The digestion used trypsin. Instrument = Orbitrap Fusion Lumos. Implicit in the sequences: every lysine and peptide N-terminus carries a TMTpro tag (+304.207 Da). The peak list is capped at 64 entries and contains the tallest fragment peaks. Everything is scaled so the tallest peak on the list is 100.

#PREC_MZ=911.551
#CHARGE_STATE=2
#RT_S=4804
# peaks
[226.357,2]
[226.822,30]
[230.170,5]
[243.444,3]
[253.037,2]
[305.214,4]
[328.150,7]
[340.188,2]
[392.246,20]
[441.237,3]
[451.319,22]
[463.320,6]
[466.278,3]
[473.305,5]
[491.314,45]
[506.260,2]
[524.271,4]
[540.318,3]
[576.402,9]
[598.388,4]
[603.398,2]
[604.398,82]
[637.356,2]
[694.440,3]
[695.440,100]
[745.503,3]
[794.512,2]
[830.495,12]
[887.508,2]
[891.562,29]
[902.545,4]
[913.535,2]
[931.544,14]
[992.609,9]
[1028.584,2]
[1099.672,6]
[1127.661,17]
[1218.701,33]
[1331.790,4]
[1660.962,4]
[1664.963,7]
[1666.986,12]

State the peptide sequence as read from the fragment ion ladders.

Precursor neutral mass is 1821.087 Da (m/z 911.551, charge state 2+).

y ladder as read from the C-terminus, with water plus a proton (19.018) as the base:
y1 451.319: +432.301 = K(+304.21)
y2 598.388: +147.069 = F
y3 695.440: +97.052 = P
y4 794.512: +99.072 = V
y5 891.562: +97.050 = P
y6 992.609: +101.047 = T
y8 1218.701: +226.092 = maybe E + P; order not shown
y9 1331.790: +113.089 = L/I
From: last y ion; to: whole peptide (MH+); difference: 490.30 = maybe W, or S + V, after taking off the terminal +304.21; order not shown

b ladder, read from the N-terminal end, beginning with a proton (1.007):
b1 392.246: +391.239 = S with the terminal +304.21
b2 491.314: +99.068 = V
b3 604.398: +113.084 = L/I
b5 830.495: +226.097 = maybe E + P; order not shown
b6 931.544: +101.049 = T
b8 1127.661: +196.117 = maybe P + V; order not shown
MH+ minus water minus the last b ion: 676.42 = an open gap

So far the sequence reads SVL[226.097 Da]TPVPFK, with masses in place of the unread parts. L = Leu or Ile.

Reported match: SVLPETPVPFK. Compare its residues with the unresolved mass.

226.097 = PE (calculated 226.095)
The peptide's calculated mass is 1821.090 Da.

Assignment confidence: 99%
Fragment assignments:
y3+	695.44
b3+	604.40
b2+	491.31
y8+	1218.70
y5+	891.56
y1+	451.32
b1+	392.25
b8+	1127.66
b6+	931.54
b5+	830.50
y6+	992.61
a3+	576.40
internal-PET	328.15
a2+	463.32
a8+	1099.67
b2-H2O+	473.31
intact tag	305.21
prec-H2O++	902.55
internal-PETPV	524.27
y9+	1331.79
y2+	598.39
internal-LPET	441.24
b6-H2O+	913.54
y4+	794.51
internal-LPE	340.19